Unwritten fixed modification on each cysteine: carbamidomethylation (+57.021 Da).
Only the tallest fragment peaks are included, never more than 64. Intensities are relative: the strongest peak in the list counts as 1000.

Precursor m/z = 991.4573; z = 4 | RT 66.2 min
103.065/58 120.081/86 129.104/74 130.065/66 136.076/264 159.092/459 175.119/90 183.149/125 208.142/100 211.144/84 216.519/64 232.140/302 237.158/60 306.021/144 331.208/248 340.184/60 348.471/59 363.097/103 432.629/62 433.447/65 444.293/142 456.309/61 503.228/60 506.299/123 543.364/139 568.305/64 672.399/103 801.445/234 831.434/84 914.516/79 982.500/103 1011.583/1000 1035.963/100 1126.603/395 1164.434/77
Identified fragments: 175.119 = y1 +R, 232.140 = y2 +G, 331.208 = y3 +V, 444.293 = y4 +I, 543.364 = y5 +V, 672.399 = y6 +E, 801.445 = y7 +E, 914.516 = y8 +L, 1011.583 = y9 +P, 506.299 = y9^2, 1126.603 = y10 +D, 363.097 = b3 +N(deam)SC, 1164.434 = b11, 1035.963 = b19^2, 183.149 = int. PL-CO, 211.144 = int. PL, 340.184 = int. EPL, 136.076 = immonium Y, 159.092 = immonium W
What it could be:
  N(deam)SCAADDKATEPLPKDCPVSSYNEWDPLEEVIVGR | highly likely, 85%
Precursor error: +0.4 ppm | Intensity explained: 77% | Source protein: Glycine amidinotransferase, mitochondrial (GATM, P50440) | Protein positions: 48-82 | Taxon: Homo sapiens | Order not fixed by the main ion series: N1-C3, A4-E11, P12-V19, S20-W25

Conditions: Taxon: Homo sapiens. Experimental condition: run type: fraction series; material: kidney cortex biopsy, pooled; fraction: gel slice 14. Digestion was done with trypsin. Analysis was carried out on Q Exactive HF.